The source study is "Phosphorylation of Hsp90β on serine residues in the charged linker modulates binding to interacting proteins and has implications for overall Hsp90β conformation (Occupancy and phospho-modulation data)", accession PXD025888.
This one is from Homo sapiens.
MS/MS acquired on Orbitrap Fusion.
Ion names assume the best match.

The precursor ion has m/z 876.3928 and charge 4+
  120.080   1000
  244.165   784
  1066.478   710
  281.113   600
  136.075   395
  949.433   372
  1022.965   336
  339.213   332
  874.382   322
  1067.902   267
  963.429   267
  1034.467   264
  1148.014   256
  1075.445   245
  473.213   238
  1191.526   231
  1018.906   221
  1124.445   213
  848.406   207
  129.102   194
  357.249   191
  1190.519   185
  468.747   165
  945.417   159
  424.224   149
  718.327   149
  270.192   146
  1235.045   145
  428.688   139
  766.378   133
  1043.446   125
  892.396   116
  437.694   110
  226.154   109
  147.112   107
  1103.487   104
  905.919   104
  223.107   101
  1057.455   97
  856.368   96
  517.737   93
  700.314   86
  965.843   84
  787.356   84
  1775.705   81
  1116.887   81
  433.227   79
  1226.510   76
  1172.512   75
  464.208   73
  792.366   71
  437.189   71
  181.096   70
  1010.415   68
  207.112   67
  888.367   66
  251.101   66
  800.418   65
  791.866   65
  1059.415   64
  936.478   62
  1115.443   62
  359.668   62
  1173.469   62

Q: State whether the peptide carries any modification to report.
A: Yes. Modification list: phosphorylation on S3.

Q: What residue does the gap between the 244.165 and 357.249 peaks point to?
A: The distance between the peaks is 113.084, which fits the residue mass of leucine or isoleucine (L/I), 113.084.

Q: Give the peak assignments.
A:
147.112  y1
244.165  y2
357.249  y3
766.378  y6
791.866  y14++
848.406  y15++
905.919  y16++
949.433  y17++
1022.965  y18++
1066.478  y19++
1148.014  y20++
1191.526  y21++
1235.045  y22++
270.192  b2
437.189  b3
718.327  b6
359.668  b6++
892.396  b8
963.429  b9
1034.467  b10
517.737  b10++
129.102  y1-H2O
226.154  y2-H2O
339.213  b3-H3PO4
700.314  b6-H2O
787.356  b7-H2O
874.382  b8-H2O
437.694  b8-H2O++
945.417  b9-H2O
433.227  b9-H3PO4++
473.213  b9-H2O++
468.747  b10-H3PO4++
1103.487  b11-H2O
1190.519  b12-H2O
223.107  int SY-CO
251.101  int SY
120.080  immonium F
136.075  immonium Y
792.366  y14++ iso1

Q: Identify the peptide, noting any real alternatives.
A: RLS[Phospho]PPSSSAASSYSFSDLNSTRGDADMYDLPK (prob. 0.99)